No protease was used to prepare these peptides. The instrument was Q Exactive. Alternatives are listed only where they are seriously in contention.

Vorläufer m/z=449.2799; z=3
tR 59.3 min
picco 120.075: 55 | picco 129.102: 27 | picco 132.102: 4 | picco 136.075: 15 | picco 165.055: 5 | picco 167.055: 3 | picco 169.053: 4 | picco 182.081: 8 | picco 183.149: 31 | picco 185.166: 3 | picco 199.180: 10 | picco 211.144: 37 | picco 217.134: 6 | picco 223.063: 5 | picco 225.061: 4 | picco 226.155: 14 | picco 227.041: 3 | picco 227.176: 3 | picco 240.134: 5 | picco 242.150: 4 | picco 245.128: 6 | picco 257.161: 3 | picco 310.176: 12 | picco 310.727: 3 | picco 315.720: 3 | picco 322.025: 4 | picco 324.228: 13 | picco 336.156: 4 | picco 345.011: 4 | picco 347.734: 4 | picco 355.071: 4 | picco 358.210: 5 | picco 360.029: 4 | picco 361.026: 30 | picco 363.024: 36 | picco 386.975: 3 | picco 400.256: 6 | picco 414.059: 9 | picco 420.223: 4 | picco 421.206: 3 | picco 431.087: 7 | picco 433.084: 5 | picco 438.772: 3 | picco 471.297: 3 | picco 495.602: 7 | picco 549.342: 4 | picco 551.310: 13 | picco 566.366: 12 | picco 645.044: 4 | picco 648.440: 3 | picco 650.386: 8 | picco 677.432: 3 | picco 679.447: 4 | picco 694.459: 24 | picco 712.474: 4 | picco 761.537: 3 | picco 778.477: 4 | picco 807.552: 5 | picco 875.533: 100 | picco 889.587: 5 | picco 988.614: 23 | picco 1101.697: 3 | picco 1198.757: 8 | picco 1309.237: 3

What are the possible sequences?
1) FPLLPKVLQKY - near certain

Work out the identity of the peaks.
- immonium Y, 136.075
- y1, 182.081
- a2, 217.134
- b2, 245.128
- y2, 310.176
- PLL internal, 324.228
- b3, 358.210
- y10^3, 400.256
- y3-H2O, 420.223
- y3-NH3, 421.206
- b4, 471.297
- y4, 551.310
- PKVLQ internal, 566.366
- PLLPKV internal, 648.440
- y5, 650.386
- PKVLQK internal, 694.459
- y6, 778.477
- y7, 875.533
- y8, 988.614
- y9, 1101.697
- y10, 1198.757